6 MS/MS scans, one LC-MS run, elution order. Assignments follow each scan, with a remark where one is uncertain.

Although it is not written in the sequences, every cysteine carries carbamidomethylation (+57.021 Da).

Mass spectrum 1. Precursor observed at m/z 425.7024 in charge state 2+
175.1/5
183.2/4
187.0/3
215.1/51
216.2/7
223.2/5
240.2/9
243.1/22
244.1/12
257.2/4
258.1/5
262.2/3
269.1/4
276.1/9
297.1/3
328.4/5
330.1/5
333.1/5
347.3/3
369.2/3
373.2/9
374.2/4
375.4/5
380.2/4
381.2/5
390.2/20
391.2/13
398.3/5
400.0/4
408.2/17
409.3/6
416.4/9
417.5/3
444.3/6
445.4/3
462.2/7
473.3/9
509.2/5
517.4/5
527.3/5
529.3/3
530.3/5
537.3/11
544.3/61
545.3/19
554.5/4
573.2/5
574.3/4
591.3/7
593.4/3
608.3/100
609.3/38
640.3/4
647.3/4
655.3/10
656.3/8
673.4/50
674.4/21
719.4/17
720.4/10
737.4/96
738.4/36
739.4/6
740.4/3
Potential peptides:
#1 IEAM(+15.99)NEK	85%
Ion assignments: y5 (608.3), y6 (737.4), a2 (215.1), y5 isotope (609.3), y6 isotope (738.4), b2 (243.1), y3 (390.2), y6-18 (719.4), y4 (537.3), y6-18 isotope (720.4), y2 (276.1), y3-17 (373.2)

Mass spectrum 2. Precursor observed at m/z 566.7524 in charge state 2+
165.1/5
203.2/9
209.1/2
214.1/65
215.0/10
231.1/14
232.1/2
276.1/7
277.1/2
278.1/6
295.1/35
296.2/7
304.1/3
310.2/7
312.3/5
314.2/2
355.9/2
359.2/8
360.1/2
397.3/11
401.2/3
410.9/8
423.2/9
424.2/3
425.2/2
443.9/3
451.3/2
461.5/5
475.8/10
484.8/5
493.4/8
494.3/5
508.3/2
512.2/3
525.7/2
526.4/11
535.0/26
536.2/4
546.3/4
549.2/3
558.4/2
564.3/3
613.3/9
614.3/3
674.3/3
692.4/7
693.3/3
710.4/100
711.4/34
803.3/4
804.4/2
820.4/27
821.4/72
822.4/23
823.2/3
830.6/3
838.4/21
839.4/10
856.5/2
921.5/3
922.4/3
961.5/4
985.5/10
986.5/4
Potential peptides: no confident match

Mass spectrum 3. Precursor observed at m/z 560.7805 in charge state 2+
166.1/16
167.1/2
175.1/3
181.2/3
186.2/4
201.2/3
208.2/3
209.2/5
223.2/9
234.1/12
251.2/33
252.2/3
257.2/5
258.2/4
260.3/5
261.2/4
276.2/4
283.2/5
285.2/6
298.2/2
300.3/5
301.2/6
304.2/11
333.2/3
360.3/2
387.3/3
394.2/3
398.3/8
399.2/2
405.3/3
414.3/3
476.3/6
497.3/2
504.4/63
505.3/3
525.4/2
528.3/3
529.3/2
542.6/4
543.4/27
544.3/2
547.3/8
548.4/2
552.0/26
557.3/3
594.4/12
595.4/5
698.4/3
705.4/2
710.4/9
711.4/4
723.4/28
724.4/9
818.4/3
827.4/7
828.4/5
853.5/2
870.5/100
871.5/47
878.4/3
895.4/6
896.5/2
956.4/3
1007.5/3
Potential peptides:
#1 IHFEGAQYR	85%
Ion assignments: y7 (870.5), y8^2 (504.4), y7 isotope (871.5), b2 (251.2), y6 (723.4), prec-18^2 (552.0), b2-17 (234.1), y5 (594.4), a2 (223.2), y6 isotope (724.4), b3 (398.3), y5 isotope (595.4), y1 (175.1), y8 (1007.5), y6-18 (705.4), y7-17 (853.5), b3 isotope (399.2)

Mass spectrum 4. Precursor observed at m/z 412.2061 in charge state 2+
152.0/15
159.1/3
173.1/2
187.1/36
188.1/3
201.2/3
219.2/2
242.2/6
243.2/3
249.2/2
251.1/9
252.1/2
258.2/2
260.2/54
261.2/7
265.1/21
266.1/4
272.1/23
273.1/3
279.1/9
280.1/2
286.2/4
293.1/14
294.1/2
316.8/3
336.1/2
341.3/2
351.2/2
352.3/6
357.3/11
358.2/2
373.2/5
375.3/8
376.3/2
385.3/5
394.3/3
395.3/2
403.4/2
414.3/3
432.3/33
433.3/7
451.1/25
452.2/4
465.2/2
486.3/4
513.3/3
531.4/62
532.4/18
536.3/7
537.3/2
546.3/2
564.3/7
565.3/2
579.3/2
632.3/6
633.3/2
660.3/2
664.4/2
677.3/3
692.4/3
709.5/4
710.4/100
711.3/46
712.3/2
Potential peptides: unassigned

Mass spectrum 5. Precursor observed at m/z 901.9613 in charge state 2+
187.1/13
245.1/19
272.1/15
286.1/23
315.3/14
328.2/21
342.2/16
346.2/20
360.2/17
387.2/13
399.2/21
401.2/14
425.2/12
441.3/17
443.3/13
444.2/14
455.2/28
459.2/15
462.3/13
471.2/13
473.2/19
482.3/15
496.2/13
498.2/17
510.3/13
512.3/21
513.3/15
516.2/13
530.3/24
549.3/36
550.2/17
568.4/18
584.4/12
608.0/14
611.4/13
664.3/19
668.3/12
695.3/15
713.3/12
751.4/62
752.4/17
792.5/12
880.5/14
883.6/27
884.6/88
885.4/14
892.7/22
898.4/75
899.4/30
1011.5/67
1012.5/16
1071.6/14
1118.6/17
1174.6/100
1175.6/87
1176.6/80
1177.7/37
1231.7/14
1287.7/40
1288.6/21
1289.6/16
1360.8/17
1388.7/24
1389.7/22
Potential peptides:
#1 VADSAQLDLVETAVDTR	40%
Ion assignments: b3 (286.1), y4-17 (473.2), y10 (1118.6), y11 (1231.7), b5 (444.2), b7-17 (668.3)

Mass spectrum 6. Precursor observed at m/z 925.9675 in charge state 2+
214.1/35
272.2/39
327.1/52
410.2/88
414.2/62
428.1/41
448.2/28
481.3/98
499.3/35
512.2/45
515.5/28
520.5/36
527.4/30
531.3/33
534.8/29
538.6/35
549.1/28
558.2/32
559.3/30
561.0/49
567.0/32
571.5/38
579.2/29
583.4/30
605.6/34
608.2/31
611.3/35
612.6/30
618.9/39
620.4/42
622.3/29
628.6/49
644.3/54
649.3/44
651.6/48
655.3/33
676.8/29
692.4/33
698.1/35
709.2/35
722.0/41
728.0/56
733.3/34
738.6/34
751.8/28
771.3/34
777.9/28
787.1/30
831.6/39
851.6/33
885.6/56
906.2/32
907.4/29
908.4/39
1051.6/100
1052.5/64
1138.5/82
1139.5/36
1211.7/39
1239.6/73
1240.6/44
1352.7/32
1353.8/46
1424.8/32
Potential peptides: unidentified

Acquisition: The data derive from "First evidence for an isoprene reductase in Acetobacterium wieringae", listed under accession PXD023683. Experimental condition: organism: enrichment culture (Acetobacterium wieringae and Comamonas sp.); material: cells; medium: H2/bicarbonate minimal medium; treatment: isoprene; time: 10 days. For digestion, trypsin was used. Spectra were acquired by HCD fragmentation; the instrument was Orbitrap Fusion Lumos. Fragments were measured at unit resolution, so match them within 0.5 m/z.